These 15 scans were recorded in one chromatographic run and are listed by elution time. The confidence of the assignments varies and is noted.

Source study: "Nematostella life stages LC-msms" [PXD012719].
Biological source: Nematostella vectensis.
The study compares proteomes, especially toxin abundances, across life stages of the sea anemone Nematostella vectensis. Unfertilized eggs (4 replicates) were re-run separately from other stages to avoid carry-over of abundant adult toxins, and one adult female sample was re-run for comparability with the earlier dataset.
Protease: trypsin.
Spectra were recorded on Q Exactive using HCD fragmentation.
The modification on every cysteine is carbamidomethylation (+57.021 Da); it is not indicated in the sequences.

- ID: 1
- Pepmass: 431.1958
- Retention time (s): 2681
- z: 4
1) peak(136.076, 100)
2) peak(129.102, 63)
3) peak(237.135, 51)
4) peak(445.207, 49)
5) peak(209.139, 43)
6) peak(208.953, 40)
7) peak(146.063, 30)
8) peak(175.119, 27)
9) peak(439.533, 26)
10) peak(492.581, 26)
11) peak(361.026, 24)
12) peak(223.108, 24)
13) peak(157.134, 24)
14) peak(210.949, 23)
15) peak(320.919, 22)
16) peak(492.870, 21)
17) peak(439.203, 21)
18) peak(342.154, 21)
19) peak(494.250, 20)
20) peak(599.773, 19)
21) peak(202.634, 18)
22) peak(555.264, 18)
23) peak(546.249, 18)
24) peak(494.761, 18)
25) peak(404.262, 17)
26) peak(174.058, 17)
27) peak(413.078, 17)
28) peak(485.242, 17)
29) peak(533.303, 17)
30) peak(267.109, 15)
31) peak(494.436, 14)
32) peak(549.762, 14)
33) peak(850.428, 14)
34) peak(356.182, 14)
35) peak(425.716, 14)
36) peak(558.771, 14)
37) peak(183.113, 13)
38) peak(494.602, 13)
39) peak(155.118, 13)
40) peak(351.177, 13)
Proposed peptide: HVHGDHAKNDSYDNI (low)
Ions assigned:
b2: 237.135
b5: 546.249
b6^2: 342.154
b11^2: 599.773
b3-H2O: 356.182
a2: 209.139
internal KNDS: 445.207
immonium Y: 136.076

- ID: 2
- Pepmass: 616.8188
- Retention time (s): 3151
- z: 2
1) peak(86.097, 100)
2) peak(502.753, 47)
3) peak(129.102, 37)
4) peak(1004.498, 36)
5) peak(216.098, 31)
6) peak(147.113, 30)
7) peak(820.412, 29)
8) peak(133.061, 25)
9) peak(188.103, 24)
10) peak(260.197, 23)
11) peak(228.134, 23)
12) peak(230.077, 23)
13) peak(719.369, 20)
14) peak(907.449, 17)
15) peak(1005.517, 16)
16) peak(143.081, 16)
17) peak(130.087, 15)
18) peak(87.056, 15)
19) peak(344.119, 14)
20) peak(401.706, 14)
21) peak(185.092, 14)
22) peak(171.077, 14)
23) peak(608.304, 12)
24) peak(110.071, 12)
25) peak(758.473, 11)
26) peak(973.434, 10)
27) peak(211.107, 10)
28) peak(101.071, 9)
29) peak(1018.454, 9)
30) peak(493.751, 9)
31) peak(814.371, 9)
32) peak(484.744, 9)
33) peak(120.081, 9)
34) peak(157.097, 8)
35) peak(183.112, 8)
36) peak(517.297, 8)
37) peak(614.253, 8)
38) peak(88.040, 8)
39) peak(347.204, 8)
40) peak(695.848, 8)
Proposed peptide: INPSTGSLDATR as its M+1 isotope (fairly high)
Bonds covered: 5 of 11
Ions assigned:
y3: 347.204
y7: 719.369
y8: 820.412
y9: 907.449
y10: 1004.498
y10^2: 502.753
b2: 228.134
y8-H2O^2: 401.706
y10-H2O^2: 493.751
b2-NH3: 211.107
internal PS-CO: 157.097
internal PS: 185.092
immonium L/I: 86.097
immonium N: 87.056
immonium D: 88.040

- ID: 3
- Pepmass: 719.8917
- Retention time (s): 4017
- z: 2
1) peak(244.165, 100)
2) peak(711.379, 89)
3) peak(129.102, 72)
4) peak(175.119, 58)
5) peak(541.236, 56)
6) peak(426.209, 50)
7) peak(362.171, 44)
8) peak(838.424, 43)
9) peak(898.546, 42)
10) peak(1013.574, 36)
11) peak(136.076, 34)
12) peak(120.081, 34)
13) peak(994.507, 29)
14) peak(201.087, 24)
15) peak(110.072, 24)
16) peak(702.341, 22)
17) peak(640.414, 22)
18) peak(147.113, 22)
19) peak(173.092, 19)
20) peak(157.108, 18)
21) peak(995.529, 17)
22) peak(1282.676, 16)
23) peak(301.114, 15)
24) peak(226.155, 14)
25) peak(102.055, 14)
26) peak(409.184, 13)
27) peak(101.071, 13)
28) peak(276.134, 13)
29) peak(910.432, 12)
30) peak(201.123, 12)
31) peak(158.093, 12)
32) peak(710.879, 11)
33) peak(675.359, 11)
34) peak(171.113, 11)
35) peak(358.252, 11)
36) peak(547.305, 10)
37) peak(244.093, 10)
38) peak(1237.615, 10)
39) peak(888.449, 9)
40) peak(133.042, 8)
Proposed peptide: RGPDDQQLLAGIR (fairly high)
Bonds covered: 5 of 12
Ions assigned:
y1: 175.119
y8: 898.546
y9: 1013.574
y12: 1282.676
b4: 426.209
b5: 541.236
b8: 910.432
y1-H2O: 157.108
y1-NH3: 158.093
b4-NH3: 409.184
precursor-H2O^2: 710.879
precursor-NH3^2: 711.379
immonium Q: 101.071

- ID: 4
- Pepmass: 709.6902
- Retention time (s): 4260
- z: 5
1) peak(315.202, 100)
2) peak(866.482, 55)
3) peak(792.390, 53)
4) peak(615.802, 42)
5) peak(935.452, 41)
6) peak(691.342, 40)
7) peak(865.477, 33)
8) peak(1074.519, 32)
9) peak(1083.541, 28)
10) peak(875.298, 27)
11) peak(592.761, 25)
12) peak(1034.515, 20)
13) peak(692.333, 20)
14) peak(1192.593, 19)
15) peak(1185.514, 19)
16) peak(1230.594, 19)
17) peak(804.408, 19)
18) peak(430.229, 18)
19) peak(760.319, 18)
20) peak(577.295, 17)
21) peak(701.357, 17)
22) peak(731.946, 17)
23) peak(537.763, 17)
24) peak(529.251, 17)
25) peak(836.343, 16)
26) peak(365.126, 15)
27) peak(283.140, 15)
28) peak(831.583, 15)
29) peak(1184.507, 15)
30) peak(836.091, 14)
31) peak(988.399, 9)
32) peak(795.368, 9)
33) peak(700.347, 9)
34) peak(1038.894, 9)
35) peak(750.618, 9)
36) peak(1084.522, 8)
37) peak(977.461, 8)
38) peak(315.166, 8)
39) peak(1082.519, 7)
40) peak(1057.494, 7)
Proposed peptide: DSGNCHGFIMCSN(+0.98)GHTYHMTCPGQTNFDPAK as its M+2 isotope (fairly high); or DSGNCHGFIMCSNGHTYHMTCPGQTNFDPAK as its M+3 isotope (very low)
Either deamidation, or the instrument picked a heavier isotope.
Bonds covered: 10 of 30
Ions assigned for the first candidate:
y3: 315.202
y4: 430.229
y5: 577.295
y6: 691.342
y7: 792.390
y9: 977.461
y10: 1074.519
y10^2: 537.763
b8: 875.298
b9: 988.399
b18^2: 1038.894
y10-NH3: 1057.494
y10-NH3^2: 529.251
internal PGQ: 283.140

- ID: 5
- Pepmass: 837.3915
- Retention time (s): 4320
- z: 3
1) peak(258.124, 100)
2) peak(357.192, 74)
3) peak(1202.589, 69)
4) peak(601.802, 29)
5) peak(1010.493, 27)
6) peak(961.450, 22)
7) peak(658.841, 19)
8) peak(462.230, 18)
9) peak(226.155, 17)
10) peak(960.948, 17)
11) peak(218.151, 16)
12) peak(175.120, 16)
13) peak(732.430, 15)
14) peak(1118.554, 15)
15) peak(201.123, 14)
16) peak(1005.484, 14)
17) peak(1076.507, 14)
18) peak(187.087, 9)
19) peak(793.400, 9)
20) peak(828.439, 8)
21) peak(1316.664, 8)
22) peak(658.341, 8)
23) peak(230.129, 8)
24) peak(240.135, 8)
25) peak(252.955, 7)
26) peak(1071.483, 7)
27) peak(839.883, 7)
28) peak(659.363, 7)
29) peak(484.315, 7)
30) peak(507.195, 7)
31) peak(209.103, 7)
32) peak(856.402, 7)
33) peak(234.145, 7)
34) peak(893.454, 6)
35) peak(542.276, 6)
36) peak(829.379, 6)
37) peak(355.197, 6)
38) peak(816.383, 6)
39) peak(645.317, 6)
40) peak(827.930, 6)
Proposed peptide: AGETMVELEAKDEVASEREMER as its M+1 isotope (low)
Ions assigned:
y1: 175.120
y14^2: 839.883
y16^2: 960.948
y17^2: 1010.493
y3-H2O^2: 209.103
y16^2 isotope: 961.450

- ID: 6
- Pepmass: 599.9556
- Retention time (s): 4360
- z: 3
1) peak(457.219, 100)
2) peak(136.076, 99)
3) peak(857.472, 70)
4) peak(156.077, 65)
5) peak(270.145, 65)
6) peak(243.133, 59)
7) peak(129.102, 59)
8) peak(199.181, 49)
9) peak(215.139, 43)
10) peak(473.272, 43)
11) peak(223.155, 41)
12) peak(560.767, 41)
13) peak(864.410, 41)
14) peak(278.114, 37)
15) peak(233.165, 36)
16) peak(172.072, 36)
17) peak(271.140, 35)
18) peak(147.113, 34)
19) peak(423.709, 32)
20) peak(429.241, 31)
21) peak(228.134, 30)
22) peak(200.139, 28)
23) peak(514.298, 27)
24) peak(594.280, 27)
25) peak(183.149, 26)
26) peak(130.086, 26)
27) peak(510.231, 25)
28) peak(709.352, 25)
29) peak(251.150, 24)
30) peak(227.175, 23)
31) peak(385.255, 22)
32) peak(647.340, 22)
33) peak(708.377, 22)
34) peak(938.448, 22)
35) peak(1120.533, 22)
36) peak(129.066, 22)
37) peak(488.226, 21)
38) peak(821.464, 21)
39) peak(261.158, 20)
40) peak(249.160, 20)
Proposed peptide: SGHIDIEGPDFDGPNVK as its M+1 isotope (low)
Ions assigned:
y1: 147.113
y5: 514.298
b5: 510.231
y1-H2O: 129.102
y1-NH3: 130.086

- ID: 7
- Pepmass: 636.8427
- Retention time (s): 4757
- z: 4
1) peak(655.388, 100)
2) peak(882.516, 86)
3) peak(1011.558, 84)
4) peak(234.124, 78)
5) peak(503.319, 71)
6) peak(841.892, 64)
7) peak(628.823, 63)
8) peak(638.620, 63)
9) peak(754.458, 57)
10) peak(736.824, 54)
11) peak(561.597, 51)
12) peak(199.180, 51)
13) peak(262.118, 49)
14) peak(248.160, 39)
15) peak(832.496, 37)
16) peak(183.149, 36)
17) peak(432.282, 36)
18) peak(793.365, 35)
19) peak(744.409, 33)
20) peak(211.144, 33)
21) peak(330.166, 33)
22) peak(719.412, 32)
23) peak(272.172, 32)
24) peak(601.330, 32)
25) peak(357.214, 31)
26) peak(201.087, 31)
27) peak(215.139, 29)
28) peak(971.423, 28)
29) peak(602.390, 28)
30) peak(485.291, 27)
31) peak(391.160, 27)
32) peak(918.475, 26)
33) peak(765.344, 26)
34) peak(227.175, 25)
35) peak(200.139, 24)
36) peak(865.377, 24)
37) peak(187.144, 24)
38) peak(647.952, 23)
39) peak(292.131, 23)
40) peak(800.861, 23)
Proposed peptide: AIAIHESIGYPDYIKDPAKLEAK as its M+2 isotope (low)
Ions assigned:
y13^2: 744.409
y2-H2O: 200.139
y3-NH3: 330.166

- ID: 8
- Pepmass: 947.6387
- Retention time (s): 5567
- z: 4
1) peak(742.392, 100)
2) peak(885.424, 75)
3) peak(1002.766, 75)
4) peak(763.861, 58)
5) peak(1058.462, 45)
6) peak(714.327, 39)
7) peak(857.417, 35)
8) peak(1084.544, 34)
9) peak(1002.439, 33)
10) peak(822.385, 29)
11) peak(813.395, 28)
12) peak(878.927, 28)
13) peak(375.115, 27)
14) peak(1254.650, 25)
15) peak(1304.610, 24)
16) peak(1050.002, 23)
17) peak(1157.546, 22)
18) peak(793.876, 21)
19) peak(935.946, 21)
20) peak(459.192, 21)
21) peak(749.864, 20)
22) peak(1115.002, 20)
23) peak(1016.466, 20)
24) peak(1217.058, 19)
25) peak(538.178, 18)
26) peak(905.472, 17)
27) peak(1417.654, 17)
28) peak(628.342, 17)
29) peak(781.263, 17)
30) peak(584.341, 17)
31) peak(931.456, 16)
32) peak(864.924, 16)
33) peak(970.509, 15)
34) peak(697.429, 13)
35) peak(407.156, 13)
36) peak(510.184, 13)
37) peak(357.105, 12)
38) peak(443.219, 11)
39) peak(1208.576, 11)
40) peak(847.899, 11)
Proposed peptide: SDGDYQDPDACEGFISCSNHITYHMPCPENLR as its M+2 isotope (fairly high)
Bonds covered: 9 of 31
Ions assigned:
y5: 628.342
y7: 885.424
y7^2: 443.219
y8: 1016.466
y17^2: 1058.462
y18^2: 1115.002
y20^2: 1217.058
y25^3: 1002.439
b4: 375.115
b5: 538.178
b7: 781.263
b4-H2O: 357.105
a5: 510.184
internal DYQ: 407.156
y25^3 isotope: 1002.766

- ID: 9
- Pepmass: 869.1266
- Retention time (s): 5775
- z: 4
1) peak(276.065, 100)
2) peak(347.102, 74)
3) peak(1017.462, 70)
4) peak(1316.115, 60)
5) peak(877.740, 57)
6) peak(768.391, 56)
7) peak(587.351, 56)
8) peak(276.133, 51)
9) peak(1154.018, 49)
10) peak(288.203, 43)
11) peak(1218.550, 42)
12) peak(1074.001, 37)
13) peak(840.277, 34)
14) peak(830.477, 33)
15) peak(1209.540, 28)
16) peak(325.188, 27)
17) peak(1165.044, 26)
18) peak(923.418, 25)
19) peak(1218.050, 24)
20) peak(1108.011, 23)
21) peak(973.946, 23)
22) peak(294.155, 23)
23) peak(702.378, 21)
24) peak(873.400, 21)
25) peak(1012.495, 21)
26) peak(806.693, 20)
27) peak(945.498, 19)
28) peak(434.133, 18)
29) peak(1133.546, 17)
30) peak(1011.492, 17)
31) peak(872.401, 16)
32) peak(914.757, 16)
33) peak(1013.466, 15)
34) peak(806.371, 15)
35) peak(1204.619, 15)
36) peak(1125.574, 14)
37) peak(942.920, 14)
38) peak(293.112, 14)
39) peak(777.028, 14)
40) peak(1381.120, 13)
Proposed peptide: CDASGGYEPVQCLSTTGHCWCVDKDGIEIR as its M+3 isotope (fairly high); or CDASGGYEPVQ(+0.98)CLSTTGHCWCVDKDGIEIR as its M+2 isotope (very low)
Either deamidation, or the instrument picked a heavier isotope.
Bonds covered: 15 of 29
Ions assigned for the first candidate:
y2: 288.203
y5: 587.351
y6: 702.378
y7: 830.477
y8: 945.498
y15^2: 923.418
y16^2: 973.946
y17^2: 1017.462
y18^2: 1074.001
y19^2: 1154.018
y20^2: 1218.050
y22^2: 1316.115
y22^3: 877.740
b2: 276.065
b3: 347.102
b4: 434.133
b8: 840.277
y20-NH3^2: 1209.540
internal YE: 293.112
internal PVQ: 325.188
y20^2 isotope: 1218.550

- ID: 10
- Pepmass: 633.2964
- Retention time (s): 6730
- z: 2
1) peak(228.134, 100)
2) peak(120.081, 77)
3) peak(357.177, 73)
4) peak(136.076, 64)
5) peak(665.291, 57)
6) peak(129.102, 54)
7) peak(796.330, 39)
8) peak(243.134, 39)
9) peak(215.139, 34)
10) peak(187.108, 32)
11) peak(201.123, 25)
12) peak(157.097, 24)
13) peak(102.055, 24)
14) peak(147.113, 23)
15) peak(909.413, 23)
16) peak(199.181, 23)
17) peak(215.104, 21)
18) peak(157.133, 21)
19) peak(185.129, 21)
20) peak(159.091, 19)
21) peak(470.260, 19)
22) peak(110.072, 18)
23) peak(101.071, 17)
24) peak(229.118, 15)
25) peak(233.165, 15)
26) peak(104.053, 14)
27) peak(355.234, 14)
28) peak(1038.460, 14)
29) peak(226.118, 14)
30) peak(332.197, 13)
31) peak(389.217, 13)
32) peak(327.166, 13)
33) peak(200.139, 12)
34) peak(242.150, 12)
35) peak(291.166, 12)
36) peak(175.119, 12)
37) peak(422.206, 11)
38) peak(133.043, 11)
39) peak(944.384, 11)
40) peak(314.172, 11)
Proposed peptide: (+43.01)-AIELMGGEMGSK (fairly high)
Bonds covered: 7 of 11
Ions assigned:
y1: 147.113
y3: 291.166
y4: 422.206
y7: 665.291
y8: 796.330
y9: 909.413
y10: 1038.460
b2: 228.134
b3: 357.177
b4: 470.260
y1-H2O: 129.102
a2: 200.139
immonium E: 102.055
immonium M: 104.053

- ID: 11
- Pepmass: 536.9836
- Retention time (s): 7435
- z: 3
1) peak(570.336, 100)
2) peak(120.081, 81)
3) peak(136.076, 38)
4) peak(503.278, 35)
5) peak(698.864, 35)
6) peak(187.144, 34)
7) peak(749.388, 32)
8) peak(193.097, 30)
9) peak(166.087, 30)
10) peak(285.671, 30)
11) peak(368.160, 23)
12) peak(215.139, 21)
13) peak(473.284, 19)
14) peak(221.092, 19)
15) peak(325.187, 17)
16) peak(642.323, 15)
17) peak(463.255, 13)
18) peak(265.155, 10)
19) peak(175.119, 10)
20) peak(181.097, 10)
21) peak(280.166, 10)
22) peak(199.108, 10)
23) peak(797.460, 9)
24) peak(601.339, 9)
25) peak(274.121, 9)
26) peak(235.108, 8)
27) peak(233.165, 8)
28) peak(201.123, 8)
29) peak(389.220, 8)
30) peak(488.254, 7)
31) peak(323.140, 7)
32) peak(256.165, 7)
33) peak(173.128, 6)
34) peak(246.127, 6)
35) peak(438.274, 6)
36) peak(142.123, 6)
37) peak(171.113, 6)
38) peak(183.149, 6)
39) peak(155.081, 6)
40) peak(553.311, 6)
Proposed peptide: TLICLPLNLPGIQR as its M+1 isotope (high)
Bonds covered: 7 of 13
Ions assigned:
y1: 175.119
y4: 473.284
y5: 570.336
y5^2: 285.671
y7: 797.460
b2: 215.139
b4: 488.254
b5: 601.339
y5-NH3: 553.311
a2: 187.144
internal PLN: 325.187
internal LPLN: 438.274

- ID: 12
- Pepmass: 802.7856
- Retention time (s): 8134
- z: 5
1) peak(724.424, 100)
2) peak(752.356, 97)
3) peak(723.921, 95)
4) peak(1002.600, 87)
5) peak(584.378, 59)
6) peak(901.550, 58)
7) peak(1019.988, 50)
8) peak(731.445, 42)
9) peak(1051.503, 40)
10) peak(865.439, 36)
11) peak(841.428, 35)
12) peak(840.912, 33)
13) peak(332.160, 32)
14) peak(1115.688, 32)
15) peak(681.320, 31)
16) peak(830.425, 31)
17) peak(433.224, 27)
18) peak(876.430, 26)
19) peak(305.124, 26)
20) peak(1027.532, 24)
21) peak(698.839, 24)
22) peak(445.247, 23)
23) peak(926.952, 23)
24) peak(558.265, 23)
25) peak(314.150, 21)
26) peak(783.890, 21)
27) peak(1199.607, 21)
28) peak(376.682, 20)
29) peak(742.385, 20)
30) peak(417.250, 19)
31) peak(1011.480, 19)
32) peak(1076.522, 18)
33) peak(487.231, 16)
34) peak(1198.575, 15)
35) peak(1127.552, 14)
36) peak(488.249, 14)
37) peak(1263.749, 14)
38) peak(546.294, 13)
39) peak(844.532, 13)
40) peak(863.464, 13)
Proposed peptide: HETLEAAIADYAETVNELGETANGLVESNHPESEQIK as its M+1 isotope (medium); or HETLEAAIADYAETVN(+0.98)ELGETANGLVESNHPESEQIK (very low)
Either deamidation, or the instrument picked a heavier isotope.
Ions assigned for the first candidate:
y7: 830.425
y12^2: 698.839
y14^2: 783.890
y15^2: 840.912
y16^2: 876.430
y17^2: 926.952
y19^2: 1019.988
y20^2: 1076.522
b6: 681.320
b7: 752.356
b7^2: 376.682
b8: 865.439
b8^2: 433.224
b10: 1051.503
y19-NH3^2: 1011.480
b6-H2O^2: 332.160

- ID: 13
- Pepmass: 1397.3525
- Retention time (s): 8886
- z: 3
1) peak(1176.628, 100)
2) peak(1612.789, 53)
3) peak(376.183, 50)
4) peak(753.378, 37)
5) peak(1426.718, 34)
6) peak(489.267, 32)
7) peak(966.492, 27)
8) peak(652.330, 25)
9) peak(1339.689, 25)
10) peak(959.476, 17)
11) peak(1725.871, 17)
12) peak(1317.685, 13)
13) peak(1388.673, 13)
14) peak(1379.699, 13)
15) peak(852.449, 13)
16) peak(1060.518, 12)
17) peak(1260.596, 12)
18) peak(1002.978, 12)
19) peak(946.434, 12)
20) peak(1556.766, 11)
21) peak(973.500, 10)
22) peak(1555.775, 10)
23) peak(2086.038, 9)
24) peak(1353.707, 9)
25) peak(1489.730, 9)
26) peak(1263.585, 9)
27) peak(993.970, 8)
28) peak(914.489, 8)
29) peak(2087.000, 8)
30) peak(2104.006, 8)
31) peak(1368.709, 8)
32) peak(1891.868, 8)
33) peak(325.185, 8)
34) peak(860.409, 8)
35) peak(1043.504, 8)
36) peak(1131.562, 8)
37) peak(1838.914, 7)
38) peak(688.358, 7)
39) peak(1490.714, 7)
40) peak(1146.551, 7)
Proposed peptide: NQSTSVDKVTAEQTSWELVCSLLGESYPINVTYIGDGK as its M+1 isotope (high)
Bonds covered: 22 of 37
Ions assigned:
y4: 376.183
y5: 489.267
y6: 652.330
y7: 753.378
y8: 852.449
y9: 966.492
y11: 1176.628
y12: 1339.689
y13: 1426.718
y14: 1555.775
y15: 1612.789
y16: 1725.871
y19: 2086.038
y19^2: 1043.504
b8: 860.409
b9: 959.476
b10: 1060.518
b11: 1131.562
b12: 1260.596
b13: 1388.673
b14: 1489.730
b17: 1891.868
b17^2: 946.434
b18^2: 1002.978
b19: 2104.006
y28-NH3^2: 1556.766
b18-H2O^2: 993.970
b19-NH3: 2087.000
internal PIN: 325.185

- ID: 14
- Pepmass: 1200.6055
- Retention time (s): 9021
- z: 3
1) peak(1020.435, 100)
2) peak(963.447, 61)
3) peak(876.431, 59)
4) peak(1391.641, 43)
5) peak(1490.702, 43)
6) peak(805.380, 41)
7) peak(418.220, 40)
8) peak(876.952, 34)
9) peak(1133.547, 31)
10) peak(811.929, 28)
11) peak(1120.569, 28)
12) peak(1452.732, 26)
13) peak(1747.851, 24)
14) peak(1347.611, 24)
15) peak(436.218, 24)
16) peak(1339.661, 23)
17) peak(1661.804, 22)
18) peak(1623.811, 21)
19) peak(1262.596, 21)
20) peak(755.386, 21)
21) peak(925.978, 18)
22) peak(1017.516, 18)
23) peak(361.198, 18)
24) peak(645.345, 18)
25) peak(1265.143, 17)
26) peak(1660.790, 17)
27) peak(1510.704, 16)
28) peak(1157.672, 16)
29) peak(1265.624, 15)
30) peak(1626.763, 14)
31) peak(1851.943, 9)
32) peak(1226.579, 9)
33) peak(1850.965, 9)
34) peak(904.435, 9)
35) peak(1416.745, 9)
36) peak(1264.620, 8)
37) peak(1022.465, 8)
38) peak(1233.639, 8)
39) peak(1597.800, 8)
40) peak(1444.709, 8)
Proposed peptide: KGSYPPPPGESEILGLEVSGIVEELGSACNLGWR as its M+2 isotope (high)
Bonds covered: 18 of 33
Ions assigned:
y2: 361.198
y3: 418.220
y5: 645.345
y6: 805.380
y7: 876.431
y8: 963.447
y10: 1133.547
y11: 1262.596
y12: 1391.641
y13: 1490.702
y15: 1660.790
y16: 1747.851
b4: 436.218
b12: 1226.579
b13: 1339.661
b14: 1452.732
b15^2: 755.386
b16^2: 811.929
b18: 1850.965
b18^2: 925.978
y15 isotope: 1661.804

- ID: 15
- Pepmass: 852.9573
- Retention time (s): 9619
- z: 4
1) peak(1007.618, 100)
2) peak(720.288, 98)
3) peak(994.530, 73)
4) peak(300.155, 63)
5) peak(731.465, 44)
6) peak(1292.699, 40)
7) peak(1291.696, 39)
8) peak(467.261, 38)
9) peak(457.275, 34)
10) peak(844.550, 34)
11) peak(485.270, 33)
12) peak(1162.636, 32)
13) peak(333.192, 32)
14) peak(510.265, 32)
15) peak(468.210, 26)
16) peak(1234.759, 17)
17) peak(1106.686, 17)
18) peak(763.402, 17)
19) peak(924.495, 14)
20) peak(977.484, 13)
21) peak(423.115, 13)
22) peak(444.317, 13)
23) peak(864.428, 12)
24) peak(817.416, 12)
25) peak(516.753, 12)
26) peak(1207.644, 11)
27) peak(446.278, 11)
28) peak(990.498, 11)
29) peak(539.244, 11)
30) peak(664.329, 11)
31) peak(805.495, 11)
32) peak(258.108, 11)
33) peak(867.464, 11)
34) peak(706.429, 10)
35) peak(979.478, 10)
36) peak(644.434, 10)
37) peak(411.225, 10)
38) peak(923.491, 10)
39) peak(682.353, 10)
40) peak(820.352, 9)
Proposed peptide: LGSGGIPGVGQAPPSDAPVVDTAEQVYISSLALLK as its M+2 isotope (fairly high)
Bonds covered: 10 of 34
Ions assigned:
y4: 444.317
y6: 644.434
y7: 731.465
y8: 844.550
y9: 1007.618
y10: 1106.686
y11: 1234.759
b6: 485.270
b11: 923.491
b12: 994.530
b6-H2O: 467.261
a6: 457.275
internal PVVD: 411.225
internal PPSDA: 468.210
internal PGVGQA: 510.265
b11 isotope: 924.495